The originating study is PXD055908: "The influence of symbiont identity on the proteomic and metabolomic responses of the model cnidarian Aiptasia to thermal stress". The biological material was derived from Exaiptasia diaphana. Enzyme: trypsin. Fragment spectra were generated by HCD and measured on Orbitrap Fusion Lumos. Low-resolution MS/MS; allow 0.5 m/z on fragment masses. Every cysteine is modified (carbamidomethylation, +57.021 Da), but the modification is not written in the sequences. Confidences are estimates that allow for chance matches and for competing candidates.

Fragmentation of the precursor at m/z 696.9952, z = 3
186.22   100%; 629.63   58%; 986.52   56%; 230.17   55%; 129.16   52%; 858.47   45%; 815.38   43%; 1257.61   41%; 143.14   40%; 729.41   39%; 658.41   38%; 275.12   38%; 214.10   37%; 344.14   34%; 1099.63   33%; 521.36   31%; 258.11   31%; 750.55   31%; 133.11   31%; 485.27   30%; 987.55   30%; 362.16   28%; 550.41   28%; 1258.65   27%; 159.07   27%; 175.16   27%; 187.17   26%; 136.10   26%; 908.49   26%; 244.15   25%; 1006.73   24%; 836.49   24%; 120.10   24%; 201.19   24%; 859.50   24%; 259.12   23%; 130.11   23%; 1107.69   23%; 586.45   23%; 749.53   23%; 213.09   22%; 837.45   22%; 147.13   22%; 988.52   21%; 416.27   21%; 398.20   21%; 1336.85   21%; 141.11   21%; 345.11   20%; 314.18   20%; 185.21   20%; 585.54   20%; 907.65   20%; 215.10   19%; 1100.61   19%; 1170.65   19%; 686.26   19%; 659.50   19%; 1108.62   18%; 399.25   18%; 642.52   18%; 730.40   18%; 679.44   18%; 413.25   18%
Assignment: CNSVEEISALQEAHAQFR (confidence 99%)
Chemical formula: C87H137N27O31S | Precursor mass error: -2.7 ppm | Explained intensity: 45% | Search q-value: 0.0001 | Species: Exaiptasia diaphana | Order taken from the database: C1-N2, V4-E5, A15-F17
Annotation:
- imm(F), 120.10
- a1, 133.11
- y1, 175.16
- b2-NH3, 258.11
- b2, 275.12
- b3-H2O, 344.14
- b3, 362.16
- y4, 521.36
- y9 2+, 550.41
- y11 2+, 629.63
- y5, 658.41
- y5 isotope, 659.50
- y12 2+, 686.26
- y6, 729.41
- y6 isotope, 730.40
- y13 2+, 750.55
- y14 2+ or b7-NH3, 815.38
- y7, 858.47
- y7 isotope, 859.50
- y8, 986.52
- y8 isotope, 987.55
- y9, 1099.63
- y9 isotope, 1100.61
- y10, 1170.65
- y11, 1257.61
- y11 isotope, 1258.65